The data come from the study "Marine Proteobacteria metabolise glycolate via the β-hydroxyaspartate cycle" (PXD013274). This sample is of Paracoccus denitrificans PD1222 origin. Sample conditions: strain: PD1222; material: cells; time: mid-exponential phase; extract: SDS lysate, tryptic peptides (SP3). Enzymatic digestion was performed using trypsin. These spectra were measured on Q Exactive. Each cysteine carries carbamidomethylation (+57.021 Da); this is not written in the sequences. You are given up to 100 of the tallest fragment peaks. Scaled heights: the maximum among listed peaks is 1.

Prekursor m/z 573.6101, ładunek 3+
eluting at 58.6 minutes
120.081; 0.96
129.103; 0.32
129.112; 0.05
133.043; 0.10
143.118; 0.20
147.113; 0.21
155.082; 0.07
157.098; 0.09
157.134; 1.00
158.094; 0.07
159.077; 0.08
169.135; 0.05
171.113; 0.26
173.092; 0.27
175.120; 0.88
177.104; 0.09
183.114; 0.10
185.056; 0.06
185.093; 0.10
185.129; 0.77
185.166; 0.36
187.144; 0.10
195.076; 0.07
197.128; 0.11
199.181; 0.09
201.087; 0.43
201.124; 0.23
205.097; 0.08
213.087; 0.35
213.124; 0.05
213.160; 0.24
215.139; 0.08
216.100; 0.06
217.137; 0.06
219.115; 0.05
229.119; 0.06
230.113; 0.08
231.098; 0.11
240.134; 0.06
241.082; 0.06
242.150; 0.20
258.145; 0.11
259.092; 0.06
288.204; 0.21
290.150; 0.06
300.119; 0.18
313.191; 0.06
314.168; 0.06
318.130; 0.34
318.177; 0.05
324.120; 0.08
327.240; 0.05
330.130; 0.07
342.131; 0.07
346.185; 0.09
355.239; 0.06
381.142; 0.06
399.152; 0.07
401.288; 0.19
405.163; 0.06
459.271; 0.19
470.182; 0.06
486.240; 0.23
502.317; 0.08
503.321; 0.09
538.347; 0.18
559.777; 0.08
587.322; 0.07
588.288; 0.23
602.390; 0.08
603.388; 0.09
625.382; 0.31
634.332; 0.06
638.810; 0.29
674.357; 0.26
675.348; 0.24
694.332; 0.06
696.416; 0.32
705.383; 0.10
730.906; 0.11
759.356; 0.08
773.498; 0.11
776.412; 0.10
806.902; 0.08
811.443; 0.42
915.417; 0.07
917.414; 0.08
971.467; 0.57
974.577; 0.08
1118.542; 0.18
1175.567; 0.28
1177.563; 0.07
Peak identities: 175.120 = y1 +R | 288.204 = y2 +I | 401.288 = y3 +L | 538.347 = y4 +H | 625.382 = y5 +S | 313.191 = y5 2+ | 696.416 = y6 +A | 811.443 = y7 +D | 971.467 = y8 +C | 486.240 = y8 2+ | 1118.542 = y9 +F | 559.777 = y9 2+ | 1175.567 = y10 +G | 588.288 = y10 2+ | 638.810 = y11 2+ +T | 185.129 = b2 +IA | 314.168 = b3 +E | 158.094 = y1-NH3 | 694.332 = y12-H2O 2+ | 157.134 = a2 | 159.077 = TG internal | 173.092 = AE-CO internal | 177.104 = GF-CO internal | 201.087 = AE internal | 205.097 = GF internal | 213.087 = ET-H2O internal | 231.098 = ET internal | 241.082 = EE-H2O internal | 259.092 = EE internal | 330.130 = AEE internal | 120.081 = immonium F | 133.043 = immonium C(cam)
First choice: IAEETGFCDASHLIR, very high
Theoretical neutral mass: 1717.8094 Da; Share of listed intensity explained: 57%; Cleavages seen: 13 of 14; Protein's organism: Paracoccus denitrificans; Neutral mass: 1717.808 Da